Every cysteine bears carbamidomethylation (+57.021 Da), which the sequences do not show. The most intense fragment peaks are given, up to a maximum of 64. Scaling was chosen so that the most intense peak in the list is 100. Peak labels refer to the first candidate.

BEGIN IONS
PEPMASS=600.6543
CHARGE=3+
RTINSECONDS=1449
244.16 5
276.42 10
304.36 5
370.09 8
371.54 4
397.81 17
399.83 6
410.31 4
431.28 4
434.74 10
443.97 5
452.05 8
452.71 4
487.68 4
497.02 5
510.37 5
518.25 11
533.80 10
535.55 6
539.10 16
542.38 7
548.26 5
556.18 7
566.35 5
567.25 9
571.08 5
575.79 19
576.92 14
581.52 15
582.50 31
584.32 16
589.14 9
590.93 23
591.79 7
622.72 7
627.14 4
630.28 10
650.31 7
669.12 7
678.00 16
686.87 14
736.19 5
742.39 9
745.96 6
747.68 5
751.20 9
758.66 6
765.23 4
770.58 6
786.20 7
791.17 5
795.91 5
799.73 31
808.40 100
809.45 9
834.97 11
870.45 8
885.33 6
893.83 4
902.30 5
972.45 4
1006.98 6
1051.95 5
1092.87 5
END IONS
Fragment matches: 808.40 y13²⁺, 575.79 b10²⁺, 678.00 y11-H2O²⁺, 686.87 y11²⁺, 518.25 b9²⁺, 751.20 y12²⁺, 742.39 y12-H2O²⁺ or a7, 567.25 b10-NH3²⁺ or b10-H2O²⁺, 452.05 y7²⁺, 650.31 y5, 556.18 b5, 770.58 b7, 566.35 y9²⁺, 902.30 y7
Match: AINEQLTKHDSQLFR (prob. 99%)
Elemental formula: C78H126N24O25
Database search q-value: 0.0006
Stretches of unproven order: A1-I2, S11-R15

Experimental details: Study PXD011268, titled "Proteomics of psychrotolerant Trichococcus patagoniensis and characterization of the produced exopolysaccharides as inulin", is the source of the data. The sample is from Trichococcus patagoniensis. Sample conditions: strain: DSM 18806T; material: cells; treatment: growth at 0 °C; extract: French press lysate, in-gel tryptic digest; fraction: gel slice c. Proteolysis was carried out with trypsin. Spectra were recorded on LTQ Orbitrap using CID fragmentation. Low-resolution MS/MS; allow 0.5 m/z on fragment masses.